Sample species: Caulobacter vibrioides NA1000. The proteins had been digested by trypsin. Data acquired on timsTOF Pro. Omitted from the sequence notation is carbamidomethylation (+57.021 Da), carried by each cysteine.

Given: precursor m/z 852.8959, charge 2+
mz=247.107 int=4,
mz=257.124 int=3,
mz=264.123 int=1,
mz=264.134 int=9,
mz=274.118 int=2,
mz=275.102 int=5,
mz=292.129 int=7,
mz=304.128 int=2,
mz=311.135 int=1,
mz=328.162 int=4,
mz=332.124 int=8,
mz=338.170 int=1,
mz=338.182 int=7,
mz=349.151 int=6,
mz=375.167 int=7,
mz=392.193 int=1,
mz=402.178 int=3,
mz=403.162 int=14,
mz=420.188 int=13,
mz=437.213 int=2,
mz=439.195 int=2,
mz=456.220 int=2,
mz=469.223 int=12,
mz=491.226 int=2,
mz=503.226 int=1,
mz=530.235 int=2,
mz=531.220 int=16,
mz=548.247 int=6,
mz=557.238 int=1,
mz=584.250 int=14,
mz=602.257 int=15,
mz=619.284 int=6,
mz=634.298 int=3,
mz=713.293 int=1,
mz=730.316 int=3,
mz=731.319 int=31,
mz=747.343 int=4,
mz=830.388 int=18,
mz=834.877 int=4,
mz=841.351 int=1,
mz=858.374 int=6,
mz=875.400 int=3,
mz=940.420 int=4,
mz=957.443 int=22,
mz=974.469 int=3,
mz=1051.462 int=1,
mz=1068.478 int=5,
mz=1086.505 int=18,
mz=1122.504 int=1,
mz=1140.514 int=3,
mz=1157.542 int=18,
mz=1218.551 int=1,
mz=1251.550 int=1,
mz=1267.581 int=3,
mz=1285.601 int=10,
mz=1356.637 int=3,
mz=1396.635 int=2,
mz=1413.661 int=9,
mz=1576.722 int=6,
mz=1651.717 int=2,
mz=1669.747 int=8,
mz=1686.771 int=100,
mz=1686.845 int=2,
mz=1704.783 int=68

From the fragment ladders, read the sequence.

At charge 2+, a precursor m/z of 852.8959 gives a neutral mass of 1703.777 Da.

The y series is read from the C-terminus and starts from water plus a proton (19.018):
y2 338.182: +319.164 = perhaps R + Y (order unknown)
y3 469.223: +131.041 = M
y4 584.250: +115.027 = D
y5 731.319: +147.069 = F
y6 830.388: +99.069 = V
y8 1086.505: +256.117 = a mass that would fit Q + Q
y9 1157.542: +71.037 = A
y10 1285.601: +128.059 = Q
y11 1356.637: +71.036 = A
y12 1413.661: +57.024 = G
y13 1576.722: +163.061 = Y
Remainder from the last y ion to MH+: 128.06 = Q

b series, read from the N-terminus, starting from a proton (1.007):
b2 292.129: +291.122 = perhaps Q + Y (order unknown)
b3 349.151: +57.022 = G
b4 420.188: +71.037 = A
b5 548.247: +128.059 = Q
b6 619.284: +71.037 = A
b7 747.343: +128.059 = Q
b8 875.400: +128.057 = Q
b9 974.469: +99.069 = V

Combined: QYGAQAQQVFDM[gap 319.164]. These steps give only the mass of each gap.

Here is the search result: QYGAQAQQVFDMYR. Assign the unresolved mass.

The gap of 319.164 is YR, calculated 319.164.
Calculated mass 1703.773 Da; observed 1703.777 Da.

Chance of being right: 0.99
Ions assigned: {"y2": 338.182, "y3": 469.223, "y4": 584.250, "y5": 731.319, "y6": 830.388, "y8": 1086.505, "y9": 1157.542, "y10": 1285.601, "y11": 1356.637, "y12": 1413.661, "y13": 1576.722, "b2": 292.129, "b3": 349.151, "b4": 420.188, "b5": 548.247, "b6": 619.284, "b7": 747.343, "b8": 875.400, "b9": 974.469, "y9-NH3": 1140.514, "y10-H2O": 1267.581, "y10-H2O++": 634.298, "y12-NH3": 1396.635, "b2-H2O": 274.118, "b2-NH3": 275.102, "b3-NH3": 332.124, "b4-H2O": 402.178, "b4-NH3": 403.162, "b5-H2O": 530.235, "b5-NH3": 531.220, "b6-NH3": 602.257, "b7-NH3": 730.316, "b8-NH3": 858.374, "b9-NH3": 957.443, "b11-H2O": 1218.551, "a2": 264.134, "a4": 392.193, "parent": 1704.783, "internal QQ": 257.124, "internal QAQ": 328.162, "internal QAQQ": 456.220}